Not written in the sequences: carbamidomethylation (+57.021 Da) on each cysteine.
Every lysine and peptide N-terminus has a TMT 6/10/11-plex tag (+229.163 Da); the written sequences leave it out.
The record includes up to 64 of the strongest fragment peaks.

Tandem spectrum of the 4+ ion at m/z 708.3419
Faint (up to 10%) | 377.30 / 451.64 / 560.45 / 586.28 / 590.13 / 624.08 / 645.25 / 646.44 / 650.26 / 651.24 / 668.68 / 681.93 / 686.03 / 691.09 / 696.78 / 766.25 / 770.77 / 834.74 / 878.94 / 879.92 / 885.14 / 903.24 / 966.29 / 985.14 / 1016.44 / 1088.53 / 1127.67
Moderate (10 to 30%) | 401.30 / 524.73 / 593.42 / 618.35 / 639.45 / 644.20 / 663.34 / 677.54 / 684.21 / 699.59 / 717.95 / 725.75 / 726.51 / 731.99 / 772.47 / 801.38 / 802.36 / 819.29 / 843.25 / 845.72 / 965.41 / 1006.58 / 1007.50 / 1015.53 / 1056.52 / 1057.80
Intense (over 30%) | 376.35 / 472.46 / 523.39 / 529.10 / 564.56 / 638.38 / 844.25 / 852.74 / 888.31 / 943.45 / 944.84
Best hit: WMAPEVIACDENPDATYDFK (0.99)
Modified residues: only the fixed ones
Matched intensity: 51%
Species: Homo sapiens
Precursor neutral mass: 2829.338 Da
Residues whose order the peaks leave open: W1-A3, P4-V6, D10-E11, D14-A15
Fragment ions: y1 376.35, y2 523.39, y3 638.38, y4 801.38, y4²⁺ 401.30, y7 1088.53, y8²⁺ 593.42, y11²⁺ 772.47, y12²⁺ 852.74, y13²⁺ 888.31, y14²⁺ 944.84, b3 618.35, b6 943.45, b6²⁺ 472.46, b7 1056.52, b8 1127.67, b11²⁺ 766.25, b15²⁺ 965.41, b16²⁺ 1015.53, y15-H2O²⁺ 985.14, b16-H2O²⁺ 1006.58, y1 M+1 377.30, y3 M+1 639.45, y4 M+1 802.36

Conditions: Source organism: Homo sapiens. The study maps proteins near the angiotensin II type 1 receptor (AT1R) after stimulation with six ligands of different bias (full agonist, partial agonist, G protein-biased and beta-arrestin-biased agonists) at 90 s, 10 min and 60 min, using APEX peroxidase proximity labeling in receptor-overexpressing cells. Biotinylated proteins were enriched and quantified by multiplexed TMT proteomics, with four independent experiments per time point. Sample details: material: cells (streptavidin-enriched proximity-labeled proteins); genotype: doxycycline-inducible AT1R-APEX overexpression; extract: biotin-streptavidin enrichment; method: TMT multiplexed labeling, Orbitrap. The protease here was trypsin. Fragment ions were generated by CID. Fragments were measured at unit resolution, so match them within 0.5 m/z.